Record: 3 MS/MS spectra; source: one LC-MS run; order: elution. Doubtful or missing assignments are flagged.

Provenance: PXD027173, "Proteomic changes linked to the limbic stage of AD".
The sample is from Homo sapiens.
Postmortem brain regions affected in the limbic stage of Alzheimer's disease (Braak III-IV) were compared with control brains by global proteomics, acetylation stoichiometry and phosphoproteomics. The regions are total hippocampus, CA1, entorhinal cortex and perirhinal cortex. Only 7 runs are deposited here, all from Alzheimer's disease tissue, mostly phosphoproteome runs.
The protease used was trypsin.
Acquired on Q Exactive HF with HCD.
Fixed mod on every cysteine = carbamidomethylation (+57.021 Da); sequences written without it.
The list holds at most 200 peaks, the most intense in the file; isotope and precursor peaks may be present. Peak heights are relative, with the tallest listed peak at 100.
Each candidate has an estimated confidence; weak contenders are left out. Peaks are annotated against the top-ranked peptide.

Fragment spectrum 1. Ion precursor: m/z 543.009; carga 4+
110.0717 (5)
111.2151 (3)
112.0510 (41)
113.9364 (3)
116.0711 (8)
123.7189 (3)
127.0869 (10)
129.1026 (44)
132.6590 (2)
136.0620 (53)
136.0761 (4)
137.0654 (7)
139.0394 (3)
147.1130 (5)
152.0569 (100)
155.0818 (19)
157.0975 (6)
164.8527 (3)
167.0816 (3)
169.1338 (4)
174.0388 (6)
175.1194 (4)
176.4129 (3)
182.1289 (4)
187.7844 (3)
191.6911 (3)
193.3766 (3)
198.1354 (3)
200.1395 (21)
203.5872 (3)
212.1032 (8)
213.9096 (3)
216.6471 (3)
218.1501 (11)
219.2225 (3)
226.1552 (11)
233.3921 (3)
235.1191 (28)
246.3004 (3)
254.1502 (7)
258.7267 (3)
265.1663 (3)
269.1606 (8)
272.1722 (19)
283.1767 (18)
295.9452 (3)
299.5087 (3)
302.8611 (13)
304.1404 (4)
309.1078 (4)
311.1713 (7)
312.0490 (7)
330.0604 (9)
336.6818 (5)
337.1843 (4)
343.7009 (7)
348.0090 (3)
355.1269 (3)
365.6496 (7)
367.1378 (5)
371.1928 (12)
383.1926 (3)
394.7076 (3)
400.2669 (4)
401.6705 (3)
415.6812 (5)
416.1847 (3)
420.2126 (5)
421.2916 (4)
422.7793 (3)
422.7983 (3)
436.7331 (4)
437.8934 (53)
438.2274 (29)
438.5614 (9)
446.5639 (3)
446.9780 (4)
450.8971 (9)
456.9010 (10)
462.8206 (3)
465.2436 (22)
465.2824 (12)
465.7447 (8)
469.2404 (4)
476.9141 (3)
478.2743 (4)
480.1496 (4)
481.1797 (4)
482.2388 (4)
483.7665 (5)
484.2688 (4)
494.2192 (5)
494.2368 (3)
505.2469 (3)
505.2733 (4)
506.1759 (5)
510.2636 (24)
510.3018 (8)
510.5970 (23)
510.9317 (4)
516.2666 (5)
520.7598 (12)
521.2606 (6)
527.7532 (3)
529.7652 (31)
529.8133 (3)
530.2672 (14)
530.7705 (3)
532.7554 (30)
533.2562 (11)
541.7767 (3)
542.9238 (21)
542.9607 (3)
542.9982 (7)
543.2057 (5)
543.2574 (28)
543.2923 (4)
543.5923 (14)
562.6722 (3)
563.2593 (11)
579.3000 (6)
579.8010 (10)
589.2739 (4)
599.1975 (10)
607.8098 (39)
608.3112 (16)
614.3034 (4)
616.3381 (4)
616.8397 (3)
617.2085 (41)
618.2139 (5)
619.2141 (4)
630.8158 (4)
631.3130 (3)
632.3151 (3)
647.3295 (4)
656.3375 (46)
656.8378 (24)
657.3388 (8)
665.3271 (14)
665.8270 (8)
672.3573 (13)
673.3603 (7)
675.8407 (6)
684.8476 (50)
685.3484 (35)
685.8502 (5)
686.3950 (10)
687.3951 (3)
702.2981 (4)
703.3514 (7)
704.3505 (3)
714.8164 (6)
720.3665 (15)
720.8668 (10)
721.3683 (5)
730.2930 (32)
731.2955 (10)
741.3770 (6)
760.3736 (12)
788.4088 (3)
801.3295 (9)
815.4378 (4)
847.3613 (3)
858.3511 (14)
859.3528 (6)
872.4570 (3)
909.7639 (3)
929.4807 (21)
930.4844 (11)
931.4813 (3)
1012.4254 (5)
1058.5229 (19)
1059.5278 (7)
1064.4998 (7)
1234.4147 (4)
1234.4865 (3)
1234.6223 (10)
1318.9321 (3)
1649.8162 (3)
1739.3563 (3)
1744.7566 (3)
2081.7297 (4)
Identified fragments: y1 = 175.1194 | y2 = 272.1722 | y3 = 400.2669 | y6 = 686.3950 | y6(2+) = 343.7009 | y7 = 815.4378 | y8 = 872.4570 | y8(2+) = 436.7331 | y9 = 929.4807 | y9(2+) = 465.2436 | y10 = 1058.5229 | y10(2+) = 529.7652 | y11(2+) = 579.3000 | y12(2+) = 607.8098 | y13(2+) = 656.3375 | y13(3+) = 437.8934 | y14(2+) = 684.8476 | y14(3+) = 456.9010 | y15(2+) = 720.3665 | b2 = 235.1191 | b5 = 617.2085 | b5(2+) = 309.1078 | b6 = 730.2930 | b6(2+) = 365.6496 | b7 = 801.3295 | b8 = 858.3511 | b10 = 1012.4254 | y10-H2O(2+) = 520.7598 | y13-H2O(2+) = 647.3295 | y14-H2O(2+) = 675.8407 | b3-H3PO4 = 304.1404 | b5-H2O = 599.1975 | b7-H3PO4 = 703.3514 | b8-H3PO4 = 760.3736 | a6 = 702.2981 | GP-CO internal = 127.0869 | GV-CO internal = 129.1026 | GP internal = 155.0818 | GV internal = 157.0975 | GPG internal = 212.1032 | KP internal = 226.1552 | PGV internal = 254.1502 | GPGV internal = 311.1713 | PGVE internal = 383.1926 | PS[+79.9663]SQ internal = 480.1496 | imm. H = 110.0717 | y13(3+) 13C = 438.2274 | y13(3+) 13C2 = 438.5614 | y9(2+) 13C = 465.7447 | y10-H2O(2+) 13C = 521.2606 | y10(2+) 13C = 530.2672 | y10(2+) 13C2 = 530.7705 | y12(2+) 13C = 608.3112 | b5 13C = 618.2139 | b5 13C2 = 619.2141 | y13(2+) 13C = 656.8378 | y13(2+) 13C2 = 657.3388 | y14(2+) 13C = 685.3484 | y14(2+) 13C2 = 685.8502 | y6 13C = 687.3951 | b7-H3PO4 13C = 704.3505 | y15(2+) 13C = 720.8668 | y15(2+) 13C2 = 721.3683 | b6 13C = 731.2955 | b8 13C = 859.3528 | y9 13C = 930.4844 | y9 13C2 = 931.4813 | y10 13C = 1059.5278
Peptide: HPS[+79.9663]SQLAGPGVEGGEGTQKPR
ID confidence: 80%
Other possibilities: HPSS[+79.9663]QLAGPGVEGGEGTQKPR (15%)
Protein's organism: Homo sapiens

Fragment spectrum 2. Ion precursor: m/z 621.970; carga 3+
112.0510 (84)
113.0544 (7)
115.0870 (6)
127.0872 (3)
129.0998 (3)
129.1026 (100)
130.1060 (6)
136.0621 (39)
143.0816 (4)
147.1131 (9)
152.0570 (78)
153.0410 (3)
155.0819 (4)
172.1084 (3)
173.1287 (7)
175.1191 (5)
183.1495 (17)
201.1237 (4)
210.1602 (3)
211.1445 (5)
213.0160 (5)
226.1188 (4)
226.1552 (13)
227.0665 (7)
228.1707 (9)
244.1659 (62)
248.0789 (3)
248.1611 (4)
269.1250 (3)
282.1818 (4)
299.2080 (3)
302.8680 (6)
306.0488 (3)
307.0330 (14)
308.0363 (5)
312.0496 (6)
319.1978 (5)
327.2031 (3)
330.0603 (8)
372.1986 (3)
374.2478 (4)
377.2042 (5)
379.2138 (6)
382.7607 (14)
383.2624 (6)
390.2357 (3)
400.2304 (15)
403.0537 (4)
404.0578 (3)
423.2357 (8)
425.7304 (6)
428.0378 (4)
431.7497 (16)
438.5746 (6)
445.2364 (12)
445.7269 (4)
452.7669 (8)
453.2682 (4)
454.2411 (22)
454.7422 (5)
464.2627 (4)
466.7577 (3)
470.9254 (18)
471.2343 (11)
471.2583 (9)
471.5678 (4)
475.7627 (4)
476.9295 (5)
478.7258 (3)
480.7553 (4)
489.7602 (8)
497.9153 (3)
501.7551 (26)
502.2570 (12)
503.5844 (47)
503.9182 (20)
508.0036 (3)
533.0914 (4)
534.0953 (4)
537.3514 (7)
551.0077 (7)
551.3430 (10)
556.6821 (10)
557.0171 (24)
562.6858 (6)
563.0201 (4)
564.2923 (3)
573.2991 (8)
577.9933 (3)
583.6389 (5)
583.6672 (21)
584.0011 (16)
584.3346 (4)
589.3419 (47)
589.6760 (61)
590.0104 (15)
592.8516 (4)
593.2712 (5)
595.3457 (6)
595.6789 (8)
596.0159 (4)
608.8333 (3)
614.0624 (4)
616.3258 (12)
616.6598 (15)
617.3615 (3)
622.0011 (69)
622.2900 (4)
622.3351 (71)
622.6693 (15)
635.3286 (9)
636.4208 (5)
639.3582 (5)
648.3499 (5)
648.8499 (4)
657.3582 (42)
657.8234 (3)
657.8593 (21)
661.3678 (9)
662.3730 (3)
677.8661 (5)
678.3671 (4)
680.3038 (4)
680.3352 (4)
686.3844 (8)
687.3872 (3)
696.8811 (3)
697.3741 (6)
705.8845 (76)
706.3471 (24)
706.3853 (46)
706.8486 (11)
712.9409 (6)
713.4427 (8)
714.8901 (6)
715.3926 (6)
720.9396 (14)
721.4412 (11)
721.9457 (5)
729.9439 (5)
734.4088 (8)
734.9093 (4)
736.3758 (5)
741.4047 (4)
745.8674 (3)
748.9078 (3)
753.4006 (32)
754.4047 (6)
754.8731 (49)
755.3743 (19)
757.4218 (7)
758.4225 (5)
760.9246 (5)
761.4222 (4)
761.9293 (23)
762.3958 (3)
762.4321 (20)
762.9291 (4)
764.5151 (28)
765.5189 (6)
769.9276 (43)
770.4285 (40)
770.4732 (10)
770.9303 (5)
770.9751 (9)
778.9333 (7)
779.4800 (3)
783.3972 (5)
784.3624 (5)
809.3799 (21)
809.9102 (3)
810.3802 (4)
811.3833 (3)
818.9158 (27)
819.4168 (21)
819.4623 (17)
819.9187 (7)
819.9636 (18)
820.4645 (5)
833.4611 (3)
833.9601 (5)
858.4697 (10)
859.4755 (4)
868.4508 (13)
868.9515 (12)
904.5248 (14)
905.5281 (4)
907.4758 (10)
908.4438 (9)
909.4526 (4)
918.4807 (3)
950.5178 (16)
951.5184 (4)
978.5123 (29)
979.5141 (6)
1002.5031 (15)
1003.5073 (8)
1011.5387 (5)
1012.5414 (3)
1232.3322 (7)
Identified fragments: y1 = 147.1131 | y2 = 248.1611 | y3 = 319.1978 | y4 = 390.2357 | y6 = 617.3615 | y7 = 784.3624 | y9(2+) = 478.7258 | b2 = 143.0816 | b4 = 327.2031 | b5 = 464.2627 | b7 = 680.3352 | b8 = 809.3799 | b9 = 908.4438 | y1-H2O = 129.1026 | y7-H3PO4 = 686.3844 | y8-H3PO4 = 757.4218 | y8-H3PO4(2+) = 379.2138 | y9-H3PO4 = 858.4697 | b9-H2O(2+) = 445.7269 | a2 = 115.0870 | a3 = 228.1707 | a4 = 299.2080 | y1-H2O 13C = 130.1060 | y7-H3PO4 13C = 687.3872 | y8-H3PO4 13C = 758.4225 | b8 13C = 810.3802 | b8 13C2 = 811.3833 | y9-H3PO4 13C = 859.4755 | b9 13C = 909.4526
Peptide: AALAHSEEVTAS[+79.9663]QVAATK
ID confidence: 85%
Other possibilities: anything else (15%)
Elemental formula: C75H127N22O31P
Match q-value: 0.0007
Protein's organism: Homo sapiens

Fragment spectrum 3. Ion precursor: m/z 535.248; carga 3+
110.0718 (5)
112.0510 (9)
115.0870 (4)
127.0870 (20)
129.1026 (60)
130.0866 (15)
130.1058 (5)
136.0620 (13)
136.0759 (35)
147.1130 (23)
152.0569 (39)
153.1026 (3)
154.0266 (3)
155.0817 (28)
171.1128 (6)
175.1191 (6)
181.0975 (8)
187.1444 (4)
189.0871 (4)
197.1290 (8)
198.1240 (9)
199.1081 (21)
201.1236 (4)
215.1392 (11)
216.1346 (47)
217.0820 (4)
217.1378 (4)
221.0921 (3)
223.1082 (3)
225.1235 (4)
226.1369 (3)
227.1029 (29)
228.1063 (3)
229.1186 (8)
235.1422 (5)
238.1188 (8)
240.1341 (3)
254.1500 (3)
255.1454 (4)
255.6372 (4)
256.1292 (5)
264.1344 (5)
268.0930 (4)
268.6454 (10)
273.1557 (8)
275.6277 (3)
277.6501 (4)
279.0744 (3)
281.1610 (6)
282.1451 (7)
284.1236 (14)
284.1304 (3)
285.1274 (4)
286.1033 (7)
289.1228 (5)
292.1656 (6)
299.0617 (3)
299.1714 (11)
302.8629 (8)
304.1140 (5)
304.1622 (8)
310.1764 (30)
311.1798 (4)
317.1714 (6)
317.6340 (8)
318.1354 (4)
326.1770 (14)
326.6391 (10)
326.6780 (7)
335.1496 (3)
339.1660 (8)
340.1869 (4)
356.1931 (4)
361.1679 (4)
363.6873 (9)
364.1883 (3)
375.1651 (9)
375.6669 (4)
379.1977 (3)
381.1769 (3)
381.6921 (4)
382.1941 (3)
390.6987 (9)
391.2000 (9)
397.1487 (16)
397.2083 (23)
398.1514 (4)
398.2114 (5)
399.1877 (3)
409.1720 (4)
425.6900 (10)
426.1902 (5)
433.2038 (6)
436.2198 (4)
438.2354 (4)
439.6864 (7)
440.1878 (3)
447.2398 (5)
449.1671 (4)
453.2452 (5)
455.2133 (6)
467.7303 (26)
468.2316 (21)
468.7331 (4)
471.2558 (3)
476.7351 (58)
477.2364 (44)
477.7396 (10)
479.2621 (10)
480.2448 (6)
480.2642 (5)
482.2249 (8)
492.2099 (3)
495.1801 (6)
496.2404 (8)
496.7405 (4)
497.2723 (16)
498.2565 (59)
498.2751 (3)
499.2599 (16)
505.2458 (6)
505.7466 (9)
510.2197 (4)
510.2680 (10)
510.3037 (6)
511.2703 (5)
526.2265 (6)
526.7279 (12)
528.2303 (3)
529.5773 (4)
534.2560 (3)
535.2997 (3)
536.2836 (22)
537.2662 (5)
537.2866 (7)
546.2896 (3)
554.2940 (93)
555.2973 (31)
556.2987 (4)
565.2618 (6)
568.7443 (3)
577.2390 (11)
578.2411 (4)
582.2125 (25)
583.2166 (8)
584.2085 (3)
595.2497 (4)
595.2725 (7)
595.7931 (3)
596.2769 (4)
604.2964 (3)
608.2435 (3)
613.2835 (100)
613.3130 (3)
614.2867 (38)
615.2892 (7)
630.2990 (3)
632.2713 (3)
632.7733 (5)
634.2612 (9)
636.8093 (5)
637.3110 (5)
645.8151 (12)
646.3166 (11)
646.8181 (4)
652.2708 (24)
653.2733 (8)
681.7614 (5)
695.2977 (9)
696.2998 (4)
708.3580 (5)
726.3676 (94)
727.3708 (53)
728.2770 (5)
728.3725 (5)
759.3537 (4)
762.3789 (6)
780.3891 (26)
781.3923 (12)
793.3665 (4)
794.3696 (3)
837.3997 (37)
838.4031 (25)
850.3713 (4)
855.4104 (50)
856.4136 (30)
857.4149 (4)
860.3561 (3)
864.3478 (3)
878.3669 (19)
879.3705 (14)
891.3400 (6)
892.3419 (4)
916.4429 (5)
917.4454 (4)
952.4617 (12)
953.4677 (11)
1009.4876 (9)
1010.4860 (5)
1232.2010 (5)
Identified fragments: y1 = 147.1130 | y2 = 310.1764 | y3 = 397.2083 | y3(2+) = 199.1081 | y4 = 498.2565 | y5 = 613.2835 | y6 = 726.3676 | y6(2+) = 363.6873 | y7 = 855.4104 | y8 = 952.4617 | y8(2+) = 476.7351 | y9 = 1009.4876 | y9(2+) = 505.2458 | y11(2+) = 604.2964 | b2 = 216.1346 | b3 = 397.1487 | b5 = 595.2497 | b6 = 652.2708 | b6(2+) = 326.6391 | b7(2+) = 375.1651 | b8 = 878.3669 | b8(2+) = 439.6864 | y1-H2O = 129.1026 | y1-NH3 = 130.0866 | y2-H2O = 292.1656 | y3-H2O = 379.1977 | y4-H2O = 480.2448 | y5-H2O = 595.2725 | y6-H2O = 708.3580 | y7-H2O = 837.3997 | y8-H2O(2+) = 467.7303 | y9-H2O(2+) = 496.2404 | y12-H3PO4(2+) = 645.8151 | b2-H2O = 198.1240 | b3-H3PO4 = 299.1714 | b5-H3PO4 = 497.2723 | b5-H2O = 577.2390 | b5-H2O(2+) = 289.1228 | b6-H3PO4 = 554.2940 | b6-H2O = 634.2612 | b6-H3PO4(2+) = 277.6501 | b6-H2O(2+) = 317.6340 | b7-H3PO4(2+) = 326.1770 | b8-H3PO4 = 780.3891 | b8-H2O = 860.3561 | b8-H3PO4(2+) = 390.6987 | b9-H3PO4(2+) = 447.2398 | a8 = 850.3713 | precursor-NH3(3+) = 529.5773 | GP-CO internal = 127.0870 | GP internal = 155.0817 | TS internal = 189.0871 | LD-CO internal = 201.1236 | DT internal = 217.0820 | PE internal = 227.1029 | LD internal = 229.1186 | PTG-H2O internal = 238.1188 | PTG internal = 256.1292 | T[+79.9663]P internal = 279.0744 | GPE internal = 284.1236 | DTS-H2O internal = 286.1033 | DTS internal = 304.1140 | PEL internal = 340.1869 | PELD internal = 455.2133 | PTGPE internal = 482.2249 | imm. Y = 136.0759 | y1-H2O 13C = 130.1058 | b2 13C = 217.1378 | PE internal 13C = 228.1063 | GPE internal 13C = 285.1274 | y2 13C = 311.1798 | b6-H2O(2+) 13C = 318.1354 | b7-H3PO4(2+) 13C = 326.6780 | y6(2+) 13C = 364.1883 | b7(2+) 13C = 375.6669 | b8-H3PO4(2+) 13C = 391.2000 | b3 13C = 398.1514 | y3 13C = 398.2114 | b8(2+) 13C = 440.1878 | y8-H2O(2+) 13C = 468.2316 | y8-H2O(2+) 13C2 = 468.7331 | y8(2+) 13C = 477.2364 | y8(2+) 13C2 = 477.7396 | y9-H2O(2+) 13C = 496.7405 | b5-H3PO4 13C = 498.2751 | y4 13C = 499.2599 | b6-H3PO4 13C = 555.2973 | b6-H3PO4 13C2 = 556.2987 | b5-H2O 13C = 578.2411 | y5-H2O 13C = 596.2769 | y5 13C = 614.2867 | y5 13C2 = 615.2892 | y12-H3PO4(2+) 13C = 646.3166 | y12-H3PO4(2+) 13C2 = 646.8181 | b6 13C = 653.2733 | y6 13C = 727.3708 | y6 13C2 = 728.3725 | b8-H3PO4 13C = 781.3923 | y7-H2O 13C = 838.4031 | y7 13C = 856.4136 | y7 13C2 = 857.4149 | b8 13C = 879.3705 | y8 13C = 953.4677 | y9 13C = 1010.4860
Peptide: SKT[+79.9663]PTGPELDTSYK
ID confidence: 95%
Elemental formula: C66H107N16O28P
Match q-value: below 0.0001
Protein's organism: Homo sapiens